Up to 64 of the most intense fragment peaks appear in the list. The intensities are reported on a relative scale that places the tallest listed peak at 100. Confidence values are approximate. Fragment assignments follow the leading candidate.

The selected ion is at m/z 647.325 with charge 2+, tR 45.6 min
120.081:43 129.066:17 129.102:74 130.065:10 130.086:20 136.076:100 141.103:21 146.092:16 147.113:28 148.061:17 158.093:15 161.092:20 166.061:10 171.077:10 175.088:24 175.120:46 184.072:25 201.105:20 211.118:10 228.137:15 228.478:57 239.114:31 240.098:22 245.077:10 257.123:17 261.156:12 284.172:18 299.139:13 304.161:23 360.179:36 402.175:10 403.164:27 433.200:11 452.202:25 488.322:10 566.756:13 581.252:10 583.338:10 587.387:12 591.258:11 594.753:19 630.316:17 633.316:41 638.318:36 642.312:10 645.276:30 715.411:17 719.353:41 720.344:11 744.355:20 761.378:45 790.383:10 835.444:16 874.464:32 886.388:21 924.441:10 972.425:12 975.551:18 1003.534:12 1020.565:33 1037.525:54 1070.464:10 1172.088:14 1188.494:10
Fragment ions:
175.12: y1 +R
304.16: y2 +E
433.20: y3 +E
633.32: y5 +SI
761.38: y6 +Q
874.46: y7 +L
1037.53: y8 +Y
257.12: b2 +QQ
158.09: y1-17
744.36: y6-17
239.11: b2-18
240.10: b2-17
402.18: b3-18
403.16: b3-17
638.32: p-18^2+
136.08: imm. Y
Candidates, best first: {"QQYLQSIEER": "99%"}
Mods: none; Calculated monoisotopic mass: 1292.6361 Da; Share of listed intensity explained: 36%; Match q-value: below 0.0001; Protein match: Succinate dehydrogenase [ubiquinone] iron-sulfur subunit, mitochondrial (SDHB, P21912); Neutral mass: 1292.635 Da; Residues whose order the peaks leave open: S6-I7

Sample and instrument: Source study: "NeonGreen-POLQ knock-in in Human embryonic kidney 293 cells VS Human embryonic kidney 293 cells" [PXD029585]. Taxon: Homo sapiens. Nuclear extracts (5 mg) immunoprecipitated with mNeonGreen-Trap magnetic agarose beads, on-bead trypsin/LysC digestion, C18 StageTip desalting; label-free nanoLC-MS/MS on Orbitrap Exploris 480. Experimental condition: strain: HEK-293T; material: nuclear extract; extract: mNeonGreen-Trap immunoprecipitation. Protease for the digest: trypsin. Which instrument and fragmentation? Orbitrap Exploris 480 and HCD.